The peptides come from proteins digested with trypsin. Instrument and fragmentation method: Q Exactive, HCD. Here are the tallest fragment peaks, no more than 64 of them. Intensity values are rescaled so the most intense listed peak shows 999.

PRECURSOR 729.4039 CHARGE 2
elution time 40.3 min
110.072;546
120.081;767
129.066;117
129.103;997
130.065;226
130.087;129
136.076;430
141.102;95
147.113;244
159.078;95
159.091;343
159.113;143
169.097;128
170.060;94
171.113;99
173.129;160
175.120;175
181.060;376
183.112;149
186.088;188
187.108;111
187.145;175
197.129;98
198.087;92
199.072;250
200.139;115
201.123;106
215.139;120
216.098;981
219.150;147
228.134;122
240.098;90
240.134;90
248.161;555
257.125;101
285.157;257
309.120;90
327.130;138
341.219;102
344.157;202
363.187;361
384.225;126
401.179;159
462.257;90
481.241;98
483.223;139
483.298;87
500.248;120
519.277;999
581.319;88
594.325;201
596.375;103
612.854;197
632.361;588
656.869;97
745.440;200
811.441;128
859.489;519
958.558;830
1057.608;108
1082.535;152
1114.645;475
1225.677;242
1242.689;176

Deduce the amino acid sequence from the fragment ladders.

Converting the precursor at m/z 729.4039 (2+) to neutral mass gives 1456.793 Da.

Stepping through the y ions from the C-terminus, beginning from water plus a proton (19.018):
y1 147.113: +128.095 = K
y2 248.161: +101.048 = T
y3 363.187: +115.026 = D
y4 462.257: +99.070 = V
y5 519.277: +57.020 = G
y6 632.361: +113.084 = L/I
y7 745.440: +113.079 = L/I
y8 859.489: +114.049 = N
y9 958.558: +99.069 = V
y? 1114.645: +156.087 = tentatively R, or G + V, order unknown
y? 1242.689: +128.044 = Q
Delta (MH+ - last y): 215.11 = tentatively K + S, order unknown

b ions read from the N-terminal end; the starting point is a proton (1.007):
b2 216.098: +215.091 = tentatively N + T, or Q + S, order unknown
b3 344.157: +128.059 = Q
b4 401.179: +57.022 = G
b5 500.248: +99.069 = V

These steps get as far as {215.091}QGVVNLLGVDTK, leaving the gaps open. Mass does not tell L from I, so L stands for either.

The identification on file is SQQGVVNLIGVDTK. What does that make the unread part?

215.091 = SQ (calculated 215.091)
Calculated mass 1456.789 Da; observed 1456.793 Da.

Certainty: 99%
What each peak is: 147.113 [y1], 248.161 [y2], 363.187 [y3], 462.257 [y4], 519.277 [y5], 632.361 [y6], 745.440 [y7], 859.489 [y8], 958.558 [y9], 1114.645 [y11], 1242.689 [y12], 216.098 [b2], 344.157 [b3], 401.179 [b4], 500.248 [b5], 129.103 [y1-H2O], 130.087 [y1-NH3], 1225.677 [y12-NH3], 612.854 [y12-H2O++], 198.087 [b2-H2O], 199.072 [b2-NH3], 327.130 [b3-NH3], 483.223 [b5-NH3], 171.113 [int(IG)], 186.088 [int(QG)], 200.139 [int(NL-CO)], 228.134 [int(NL)], 257.125 [int(QQ)], 285.157 [int(QGV)], 341.219 [int(NLI)], 384.225 [int(QGVV)]